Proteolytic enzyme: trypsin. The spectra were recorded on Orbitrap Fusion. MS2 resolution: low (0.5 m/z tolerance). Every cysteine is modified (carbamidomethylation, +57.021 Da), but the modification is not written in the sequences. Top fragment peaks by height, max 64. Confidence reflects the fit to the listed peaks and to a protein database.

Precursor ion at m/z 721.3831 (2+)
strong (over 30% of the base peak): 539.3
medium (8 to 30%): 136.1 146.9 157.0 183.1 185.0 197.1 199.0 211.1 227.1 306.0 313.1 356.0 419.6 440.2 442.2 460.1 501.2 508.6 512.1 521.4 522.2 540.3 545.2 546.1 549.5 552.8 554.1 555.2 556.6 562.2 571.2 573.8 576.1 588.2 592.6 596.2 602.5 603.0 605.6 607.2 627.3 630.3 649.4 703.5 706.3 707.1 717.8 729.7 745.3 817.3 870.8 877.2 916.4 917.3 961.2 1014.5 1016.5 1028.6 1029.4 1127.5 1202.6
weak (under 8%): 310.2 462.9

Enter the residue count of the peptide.
13 residues.

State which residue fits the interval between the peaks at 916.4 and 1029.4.
Measured gap 113.0 versus residue mass 113.1: a match to leucine or isoleucine (L/I).

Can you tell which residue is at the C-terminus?
That is lysine (K).

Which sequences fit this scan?
ESVPLVYDPPTPK, probability 99%

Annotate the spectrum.
y1 +K (146.9), y4 +PTP (442.2), y5 +P (539.3), y7 +YD (817.3), y8 +V (916.4), y9 +L (1029.4), y2-NH3 (227.1), b2-H2O (199.0), b6-H2O (607.2), Imm-Y (136.1), y5 iso1 (540.3)